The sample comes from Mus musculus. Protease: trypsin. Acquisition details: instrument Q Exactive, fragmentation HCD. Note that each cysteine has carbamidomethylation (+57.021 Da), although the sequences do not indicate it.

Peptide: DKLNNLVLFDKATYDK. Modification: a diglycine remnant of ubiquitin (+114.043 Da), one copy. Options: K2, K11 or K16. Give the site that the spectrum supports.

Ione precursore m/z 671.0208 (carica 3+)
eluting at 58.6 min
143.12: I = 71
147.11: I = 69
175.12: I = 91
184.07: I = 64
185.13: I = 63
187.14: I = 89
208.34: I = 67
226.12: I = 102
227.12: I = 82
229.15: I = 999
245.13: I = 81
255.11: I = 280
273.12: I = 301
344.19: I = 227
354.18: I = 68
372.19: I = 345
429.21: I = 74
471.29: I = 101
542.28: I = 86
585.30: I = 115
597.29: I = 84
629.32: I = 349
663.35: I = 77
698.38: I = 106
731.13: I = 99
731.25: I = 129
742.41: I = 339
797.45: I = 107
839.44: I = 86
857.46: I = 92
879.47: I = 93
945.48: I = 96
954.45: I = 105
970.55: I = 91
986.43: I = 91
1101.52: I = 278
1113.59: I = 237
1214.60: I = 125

Looking at y1 at 147.11 and y5 at 597.29, the match is with K11, not with K16. The ions b7 at 797.45, y8 at 1101.52 and y9 at 1214.60 fit K11 and not K2. K11 bears the modification, and the peptide is DKLNNLVLFDK(gg)ATYDK.

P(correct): 99%
Assignments:
147.11 y1
597.29 y5
839.44 y6
954.45 y7
1101.52 y8
1214.60 y9
585.30 b5
698.38 b6
797.45 b7
226.12 b2-H2O